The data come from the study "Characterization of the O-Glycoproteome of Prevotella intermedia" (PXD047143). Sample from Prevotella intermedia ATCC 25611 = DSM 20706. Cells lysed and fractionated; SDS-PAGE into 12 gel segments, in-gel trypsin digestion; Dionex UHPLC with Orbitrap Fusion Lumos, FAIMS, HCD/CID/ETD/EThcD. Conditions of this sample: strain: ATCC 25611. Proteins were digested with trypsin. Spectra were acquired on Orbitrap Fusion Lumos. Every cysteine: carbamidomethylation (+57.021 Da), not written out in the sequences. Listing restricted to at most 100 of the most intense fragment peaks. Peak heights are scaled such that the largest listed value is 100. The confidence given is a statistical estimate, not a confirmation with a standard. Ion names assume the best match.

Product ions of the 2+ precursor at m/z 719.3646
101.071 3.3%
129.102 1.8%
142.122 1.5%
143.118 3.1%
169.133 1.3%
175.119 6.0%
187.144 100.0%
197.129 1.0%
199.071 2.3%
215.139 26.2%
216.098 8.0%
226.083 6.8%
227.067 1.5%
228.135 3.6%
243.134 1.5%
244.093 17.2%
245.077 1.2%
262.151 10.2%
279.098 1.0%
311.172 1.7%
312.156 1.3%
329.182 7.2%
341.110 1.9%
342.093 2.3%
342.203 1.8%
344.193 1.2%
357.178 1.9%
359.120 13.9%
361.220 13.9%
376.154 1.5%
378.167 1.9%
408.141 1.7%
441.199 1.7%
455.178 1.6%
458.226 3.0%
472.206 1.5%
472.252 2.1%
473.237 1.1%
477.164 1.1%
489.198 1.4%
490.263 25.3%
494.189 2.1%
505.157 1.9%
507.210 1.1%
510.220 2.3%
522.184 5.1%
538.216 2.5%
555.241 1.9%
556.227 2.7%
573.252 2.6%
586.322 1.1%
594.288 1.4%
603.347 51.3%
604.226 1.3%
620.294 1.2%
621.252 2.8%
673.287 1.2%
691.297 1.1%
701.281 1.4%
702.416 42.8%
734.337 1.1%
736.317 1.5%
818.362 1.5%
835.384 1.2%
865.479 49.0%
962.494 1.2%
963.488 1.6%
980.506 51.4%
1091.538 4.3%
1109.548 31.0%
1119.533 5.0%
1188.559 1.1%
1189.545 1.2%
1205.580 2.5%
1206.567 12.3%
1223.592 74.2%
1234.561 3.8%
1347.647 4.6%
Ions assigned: {"y1 +R": 175.12, "y2 +S": 262.15, "y3 +V": 361.22, "y4 +E": 490.26, "y5 +I": 603.35, "y6 +V": 702.42, "y7 +Y": 865.48, "y8 +D": 980.51, "y9 +E": 1109.55, "y10 +N": 1223.59, "b2 +TL": 215.14, "b3 +N": 329.18, "b4 +E": 458.23, "b5 +D": 573.25, "b6 +Y": 736.32, "b7 +V": 835.38, "y3-NH3": 344.19, "y4-H2O": 472.25, "y4-NH3": 473.24, "y5-NH3": 586.32, "y8-H2O": 962.49, "y8-NH3": 963.49, "y9-H2O": 1091.54, "y10-H2O": 1205.58, "y10-NH3": 1206.57, "b2-H2O": 197.13, "b3-H2O": 311.17, "b3-NH3": 312.16, "b4-NH3": 441.20, "b5-H2O": 555.24, "b5-NH3": 556.23, "b7-NH3": 818.36, "a2": 187.14, "int. NE-CO": 216.10, "int. NE-H2O": 226.08, "int. ED-H2O": 227.07, "int. LN": 228.14, "int. IE": 243.13, "int. NE": 244.09, "int. ED": 245.08, "int. DY": 279.10, "int. NED-H2O": 341.11, "int. VIE": 342.20, "int. LNE": 357.18, "int. NED": 359.12, "int. DYV": 378.17, "int. EDY": 408.14, "int. LNED": 472.21, "int. EDYV": 507.21, "int. NEDY": 522.18}
First choice: TLNEDYVIEVSR - 99%
Mods: none | Precursor mass error: -0.1 ppm | Explained intensity: 91% | Bonds covered: 10 of 11 | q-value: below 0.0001 | Observed mass: 1436.715 Da